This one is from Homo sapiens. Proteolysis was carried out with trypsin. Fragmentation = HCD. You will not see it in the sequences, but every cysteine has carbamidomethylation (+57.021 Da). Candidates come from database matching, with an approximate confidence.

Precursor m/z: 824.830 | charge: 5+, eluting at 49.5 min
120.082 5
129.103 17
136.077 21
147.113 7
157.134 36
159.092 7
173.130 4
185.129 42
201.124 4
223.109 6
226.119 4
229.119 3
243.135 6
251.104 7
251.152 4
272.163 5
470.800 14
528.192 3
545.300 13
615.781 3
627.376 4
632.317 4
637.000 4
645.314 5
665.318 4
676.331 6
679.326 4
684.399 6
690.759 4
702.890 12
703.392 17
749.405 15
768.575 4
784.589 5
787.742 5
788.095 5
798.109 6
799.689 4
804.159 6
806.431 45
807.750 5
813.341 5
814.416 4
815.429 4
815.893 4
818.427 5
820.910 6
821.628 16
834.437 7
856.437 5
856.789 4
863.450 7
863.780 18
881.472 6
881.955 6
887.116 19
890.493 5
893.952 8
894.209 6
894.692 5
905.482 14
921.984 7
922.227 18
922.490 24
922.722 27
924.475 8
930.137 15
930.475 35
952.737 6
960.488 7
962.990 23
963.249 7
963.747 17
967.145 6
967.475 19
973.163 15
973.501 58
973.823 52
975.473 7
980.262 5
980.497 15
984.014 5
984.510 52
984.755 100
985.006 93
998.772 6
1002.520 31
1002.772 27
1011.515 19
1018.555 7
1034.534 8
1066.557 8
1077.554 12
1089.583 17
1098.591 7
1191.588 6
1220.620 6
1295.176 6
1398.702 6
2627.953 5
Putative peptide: LASYLDKVQALEEANNDLENKIQDWYDKKGPAAIQK at M+1
How sure: moderate
Could also be: LASYLDKVQALEEANNDLENKIQ[Deamidated]DWYDKKGPAAIQK (very weak)
Assignments for the leading candidate: 129.103 = y1-H2O+, 136.077 = imm(Y), 147.113 = y1+, 157.134 = a2+, 159.092 = imm(W), 185.129 = b2+, 226.119 = int GPA, 272.163 = b3+, 470.800 = y9++, 545.300 = b10++, 627.376 = y6+, 645.314 = b6-H2O+, 684.399 = y7+, 702.890 = y12++, 703.392 = y12++ isotope, 814.416 = b15-H2O++, 815.429 = y14-H2O++, 863.450 = y22+++, 863.780 = y22+++ isotope, 887.116 = y23+++, 890.493 = b8+, 930.137 = y24+++, 930.475 = y24+++ isotope, 973.163 = y25+++, 973.501 = y25+++ isotope, 1018.555 = b9+, 1034.534 = y27+++, 1066.557 = y18++, 1089.583 = b10+